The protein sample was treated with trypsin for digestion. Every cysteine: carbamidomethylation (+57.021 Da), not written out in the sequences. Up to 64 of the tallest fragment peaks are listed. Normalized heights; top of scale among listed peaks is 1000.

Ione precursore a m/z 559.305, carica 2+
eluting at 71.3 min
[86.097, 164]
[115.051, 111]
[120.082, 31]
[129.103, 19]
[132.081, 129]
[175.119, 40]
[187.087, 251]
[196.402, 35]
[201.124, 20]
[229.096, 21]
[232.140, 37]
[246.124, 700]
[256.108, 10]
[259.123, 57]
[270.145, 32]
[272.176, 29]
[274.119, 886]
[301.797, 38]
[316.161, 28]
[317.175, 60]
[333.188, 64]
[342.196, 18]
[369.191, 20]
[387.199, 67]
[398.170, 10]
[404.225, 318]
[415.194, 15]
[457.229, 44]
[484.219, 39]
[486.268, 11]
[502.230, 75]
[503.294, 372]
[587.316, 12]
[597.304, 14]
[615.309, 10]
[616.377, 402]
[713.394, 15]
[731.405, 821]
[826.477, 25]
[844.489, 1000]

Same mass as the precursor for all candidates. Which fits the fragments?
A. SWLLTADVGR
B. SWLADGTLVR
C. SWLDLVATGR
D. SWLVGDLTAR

C, which is SWLDLVATGR. Matched b and y ions by option: 6 for A, 5 for B, 12 for C and 6 for D.

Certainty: 99%
Peak labels:
y1 +R	175.119
y2 +G	232.140
y3 +T	333.188
y4 +A	404.225
y5 +V	503.294
y6 +L	616.377
y7 +D	731.405
y8 +L	844.489
b2 +SW	274.119
b3 +L	387.199
b4 +D	502.230
b5 +L	615.309
y3-NH3	316.161
y5-NH3	486.268
y7-H2O	713.394
y8-H2O	826.477
b2-H2O	256.108
b3-H2O	369.191
b4-H2O	484.219
b5-H2O	597.304
a2	246.124
a5	587.316
int. WLD	415.194
Imm-L/I	86.097